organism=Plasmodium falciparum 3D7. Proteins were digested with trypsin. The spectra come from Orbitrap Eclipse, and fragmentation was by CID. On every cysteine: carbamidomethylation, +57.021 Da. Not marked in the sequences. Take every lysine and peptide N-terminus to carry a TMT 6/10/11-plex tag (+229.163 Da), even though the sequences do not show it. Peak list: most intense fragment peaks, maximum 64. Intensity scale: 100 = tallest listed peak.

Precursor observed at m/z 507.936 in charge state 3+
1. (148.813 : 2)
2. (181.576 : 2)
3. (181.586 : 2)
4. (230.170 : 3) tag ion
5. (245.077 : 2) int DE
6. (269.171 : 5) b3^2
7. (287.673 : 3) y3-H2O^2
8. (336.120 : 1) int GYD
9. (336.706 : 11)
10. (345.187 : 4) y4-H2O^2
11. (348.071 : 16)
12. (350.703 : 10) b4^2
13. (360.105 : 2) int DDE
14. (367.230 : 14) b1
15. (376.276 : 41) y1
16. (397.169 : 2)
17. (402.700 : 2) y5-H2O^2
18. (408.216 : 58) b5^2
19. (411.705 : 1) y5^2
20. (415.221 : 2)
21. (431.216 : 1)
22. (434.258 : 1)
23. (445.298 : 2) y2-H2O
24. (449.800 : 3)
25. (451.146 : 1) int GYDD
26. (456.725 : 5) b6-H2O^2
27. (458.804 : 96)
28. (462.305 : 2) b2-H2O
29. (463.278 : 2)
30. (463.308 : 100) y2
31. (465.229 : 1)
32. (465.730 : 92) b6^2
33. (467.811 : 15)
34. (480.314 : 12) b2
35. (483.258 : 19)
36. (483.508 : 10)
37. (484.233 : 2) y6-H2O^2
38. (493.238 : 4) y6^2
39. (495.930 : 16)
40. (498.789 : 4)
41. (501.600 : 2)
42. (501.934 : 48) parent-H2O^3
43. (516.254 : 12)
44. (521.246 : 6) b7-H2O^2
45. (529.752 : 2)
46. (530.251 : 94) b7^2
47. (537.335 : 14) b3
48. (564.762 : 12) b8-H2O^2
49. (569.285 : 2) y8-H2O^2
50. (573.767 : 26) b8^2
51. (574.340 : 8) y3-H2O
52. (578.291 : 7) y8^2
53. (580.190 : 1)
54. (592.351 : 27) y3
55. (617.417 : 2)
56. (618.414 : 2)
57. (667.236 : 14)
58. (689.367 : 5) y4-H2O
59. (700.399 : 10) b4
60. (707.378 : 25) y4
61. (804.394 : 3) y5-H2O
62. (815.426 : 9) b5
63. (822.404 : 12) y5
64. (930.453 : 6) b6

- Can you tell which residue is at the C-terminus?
  It is lysine (K).

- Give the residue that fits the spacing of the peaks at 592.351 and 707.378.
  The separation is 115.027, consistent with aspartate (D) at residue mass 115.027.

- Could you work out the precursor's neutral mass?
  Take the m/z, subtract 1.00728, multiply what remains by 3, and you get 1520.786 Da.

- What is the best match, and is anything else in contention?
    HIGYDDESK - 99%

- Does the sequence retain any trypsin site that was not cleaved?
  No, none.